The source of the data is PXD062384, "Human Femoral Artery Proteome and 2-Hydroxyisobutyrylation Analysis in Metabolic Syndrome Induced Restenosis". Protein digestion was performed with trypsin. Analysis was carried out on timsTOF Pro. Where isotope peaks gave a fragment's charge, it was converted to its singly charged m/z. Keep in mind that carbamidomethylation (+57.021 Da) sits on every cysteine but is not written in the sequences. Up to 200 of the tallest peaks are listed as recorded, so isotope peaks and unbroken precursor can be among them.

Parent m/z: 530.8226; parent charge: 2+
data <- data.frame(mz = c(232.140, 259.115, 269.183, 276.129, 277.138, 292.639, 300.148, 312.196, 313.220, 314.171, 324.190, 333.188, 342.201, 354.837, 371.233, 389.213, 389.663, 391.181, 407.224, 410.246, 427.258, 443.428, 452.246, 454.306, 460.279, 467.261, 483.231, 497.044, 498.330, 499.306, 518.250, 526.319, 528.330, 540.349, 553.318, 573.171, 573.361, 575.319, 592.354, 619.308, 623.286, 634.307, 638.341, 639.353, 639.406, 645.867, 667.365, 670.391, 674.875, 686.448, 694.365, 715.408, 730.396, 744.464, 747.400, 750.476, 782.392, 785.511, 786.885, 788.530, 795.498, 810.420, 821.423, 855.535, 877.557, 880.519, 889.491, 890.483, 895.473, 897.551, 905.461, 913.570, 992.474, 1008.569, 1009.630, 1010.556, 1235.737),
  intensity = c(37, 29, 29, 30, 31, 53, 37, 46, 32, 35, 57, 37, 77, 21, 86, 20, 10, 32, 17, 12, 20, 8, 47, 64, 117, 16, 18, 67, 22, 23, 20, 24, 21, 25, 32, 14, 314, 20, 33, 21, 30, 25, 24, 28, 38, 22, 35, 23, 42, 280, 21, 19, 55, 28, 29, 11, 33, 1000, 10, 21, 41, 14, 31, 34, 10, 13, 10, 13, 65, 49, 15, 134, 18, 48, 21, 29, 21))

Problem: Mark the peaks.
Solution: 460.279 y(4) | 573.361 y(5) +L | 686.448 y(6) +L | 785.511 y(7) +V | 913.570 y(8) +Q | 276.129 b(2) +FQ | 371.233 y(3)-18 | 314.171 internal LAE | 427.258 internal LLAE | 454.306 internal QVLL

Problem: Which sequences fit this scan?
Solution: FQVLLAELK, 99%

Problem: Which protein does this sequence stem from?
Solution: COMM domain-containing protein 4 (COMMD4, Q9H0A8), residues 181 to 189.